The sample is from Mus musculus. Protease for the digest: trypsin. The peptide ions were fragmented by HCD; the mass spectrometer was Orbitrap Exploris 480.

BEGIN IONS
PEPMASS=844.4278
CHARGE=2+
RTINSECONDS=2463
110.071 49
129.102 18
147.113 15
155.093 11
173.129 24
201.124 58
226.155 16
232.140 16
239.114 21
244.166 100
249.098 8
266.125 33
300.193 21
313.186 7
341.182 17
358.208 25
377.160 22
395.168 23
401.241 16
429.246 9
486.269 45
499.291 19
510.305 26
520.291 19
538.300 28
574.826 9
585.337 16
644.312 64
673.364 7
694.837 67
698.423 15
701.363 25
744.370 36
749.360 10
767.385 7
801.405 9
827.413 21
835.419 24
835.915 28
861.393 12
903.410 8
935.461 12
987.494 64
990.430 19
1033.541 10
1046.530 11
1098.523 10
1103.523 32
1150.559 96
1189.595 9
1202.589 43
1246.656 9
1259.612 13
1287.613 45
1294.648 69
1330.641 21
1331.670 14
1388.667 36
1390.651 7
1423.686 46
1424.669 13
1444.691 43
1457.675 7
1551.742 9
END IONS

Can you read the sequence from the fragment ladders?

With m/z 844.4278 and charge 2+, the precursor has a neutral mass of 1686.841 Da.

Series: y; read from: C-terminus; start: water plus a proton (19.018):
y1 147.113: +128.095 = K
y2 244.166: +97.053 = P
y3 358.208: +114.042 = N
y4 429.246: +71.038 = A
y5 486.269: +57.023 = G
y6 585.337: +99.068 = V
y7 698.423: +113.086 = L/I
y9 987.494: +289.071 = tentatively C(+57.02) + E, order unknown
y10 1150.559: +163.065 = Y
y11 1287.613: +137.054 = H
y12 1388.667: +101.054 = T
Final y -> MH+: 299.18 = tentatively L/I + W, order unknown

b series (read from the N-terminus; start 1.007, a proton):
b2 201.124: +200.117 = tentatively L/I + S, or T + V, order unknown
b3 300.193: +99.069 = V
b4 401.241: +101.048 = T
b5 538.300: +137.059 = H
b6 701.363: +163.063 = Y
b7 861.393: +160.030 = C(+57.02)
b8 990.430: +129.037 = E
b9 1103.523: +113.093 = L/I
b10 1202.589: +99.066 = V
b11 1259.612: +57.023 = G
b12 1330.641: +71.029 = A
b13 1444.691: +114.050 = N
From the last b ion to the whole peptide (MH+, less water): 225.15 = tentatively K + P, order unknown

Reading, N- to C-terminus: {200.117}VTHYC[+57.0215]ELVGANPK (unresolved stretches are given as masses). Each L may be isoleucine.

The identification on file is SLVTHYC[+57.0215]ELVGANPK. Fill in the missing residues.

200.117 = SL (calculated 200.116)
Peptide mass: 1686.840 Da (calculated).

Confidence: near certain, 99%
Assignments:
- 147.113: y1
- 244.166: y2
- 358.208: y3
- 429.246: y4
- 486.269: y5
- 585.337: y6
- 698.423: y7
- 987.494: y9
- 1150.559: y10
- 1287.613: y11
- 644.312: y11 2+
- 1388.667: y12
- 694.837: y12 2+
- 744.370: y13 2+
- 201.124: b2
- 300.193: b3
- 401.241: b4
- 538.300: b5
- 701.363: b6
- 861.393: b7
- 990.430: b8
- 1103.523: b9
- 1202.589: b10
- 1259.612: b11
- 1330.641: b12
- 1444.691: b13
- 129.102: y1-H2O
- 226.155: y2-H2O
- 341.182: y3-NH3
- 520.291: b5-H2O
- 173.129: a2
- 510.305: a5
- 673.364: a6
- 835.419: precursor-H2O 2+
- 835.915: precursor-NH3 2+
- 239.114: TH internal
- 110.071: imm H